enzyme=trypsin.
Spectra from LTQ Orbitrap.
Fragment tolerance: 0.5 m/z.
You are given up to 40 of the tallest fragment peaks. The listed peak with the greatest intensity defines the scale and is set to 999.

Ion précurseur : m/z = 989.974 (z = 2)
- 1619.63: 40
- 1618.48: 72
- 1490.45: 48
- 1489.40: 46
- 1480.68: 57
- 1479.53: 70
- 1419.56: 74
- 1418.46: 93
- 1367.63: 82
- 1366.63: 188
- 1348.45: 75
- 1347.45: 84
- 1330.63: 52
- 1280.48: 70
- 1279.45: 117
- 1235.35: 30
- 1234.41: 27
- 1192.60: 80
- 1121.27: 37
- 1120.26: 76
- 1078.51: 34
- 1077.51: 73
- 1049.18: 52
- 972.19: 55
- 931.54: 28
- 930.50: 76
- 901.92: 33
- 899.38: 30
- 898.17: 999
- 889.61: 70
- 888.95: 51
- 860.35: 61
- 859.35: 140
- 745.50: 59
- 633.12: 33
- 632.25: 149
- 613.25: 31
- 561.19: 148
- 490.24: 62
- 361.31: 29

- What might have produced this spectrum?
  1. IAPSMLSSDFANLAAEADR (0.99)

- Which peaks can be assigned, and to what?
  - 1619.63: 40 [unknown]
- 1618.48: 72 [unknown]
- 1490.45: 48 [unknown]
- 1489.40: 46 [unknown]
- 1480.68: 57 [y14 iso1]
- 1479.53: 70 [y14]
- 1419.56: 74 [b14 iso1]
- 1418.46: 93 [b14]
- 1367.63: 82 [y13 iso1]
- 1366.63: 188 [y13]
- 1348.45: 75 [unknown]
- 1347.45: 84 [b13]
- 1330.63: 52 [b13-NH3]
- 1280.48: 70 [y12 iso1]
- 1279.45: 117 [y12]
- 1235.35: 30 [unknown]
- 1234.41: 27 [b12]
- 1192.60: 80 [y11]
- 1121.27: 37 [unknown]
- 1120.26: 76 [unknown]
- 1078.51: 34 [y10 iso1]
- 1077.51: 73 [y10]
- 1049.18: 52 [unknown]
- 972.19: 55 [unknown]
- 931.54: 28 [y9 iso1]
- 930.50: 76 [y9]
- 901.92: 33 [unknown]
- 899.38: 30 [unknown]
- 898.17: 999 [y17^2]
- 889.61: 70 [unknown]
- 888.95: 51 [y17-H2O^2]
- 860.35: 61 [y8 iso1]
- 859.35: 140 [y8]
- 745.50: 59 [y7]
- 633.12: 33 [y6 iso1]
- 632.25: 149 [y6]
- 613.25: 31 [b6]
- 561.19: 148 [y5]
- 490.24: 62 [y4]
- 361.31: 29 [y3]

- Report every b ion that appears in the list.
  b6, b12, b13 and b14.

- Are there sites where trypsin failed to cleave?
  None present.

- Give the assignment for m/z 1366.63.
  m/z 1366.63 = y13; the last 13 residues (SSDFANLAAEADR), charge 1+.

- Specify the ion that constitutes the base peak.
  The ion y17^2 accounts for m/z 898.17: the last 17 residues (PSMLSSDFANLAAEADR), charge 2+.